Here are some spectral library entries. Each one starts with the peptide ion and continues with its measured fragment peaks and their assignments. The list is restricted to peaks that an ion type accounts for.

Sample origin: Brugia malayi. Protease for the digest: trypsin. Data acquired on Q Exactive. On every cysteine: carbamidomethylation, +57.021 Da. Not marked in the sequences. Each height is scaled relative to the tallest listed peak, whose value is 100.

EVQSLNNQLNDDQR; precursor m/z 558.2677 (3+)
101.071 51 imm. Q
102.055 10 a1
158.092 6 y1-NH3
175.119 28 y1
188.103 5 internal-QS-CO
198.087 16 internal-QS-H2O
201.123 52 a2
211.108 27 b2-H2O
216.098 6 internal-QS
228.135 11 internal-VQ
229.093 9 internal-NN
229.118 10 b2
230.077 8 internal-ND
243.109 6 internal-NQ
244.093 5 internal-DQ
285.167 6 y2-H2O
286.151 16 y2-NH3
303.177 100 y2
339.166 30 b3-H2O
357.152 6 internal-NNQ
357.177 8 b3
418.204 18 y3
426.198 14 b4-H2O
444.209 5 b4
533.232 19 y4
539.285 7 b5-H2O
630.248 11 y5-NH3
647.274 86 y5
743.331 4 y6-NH3
760.359 48 y6
871.393 8 y7-NH3
888.414 5 y7
913.438 5 b8
Est. probability: 99%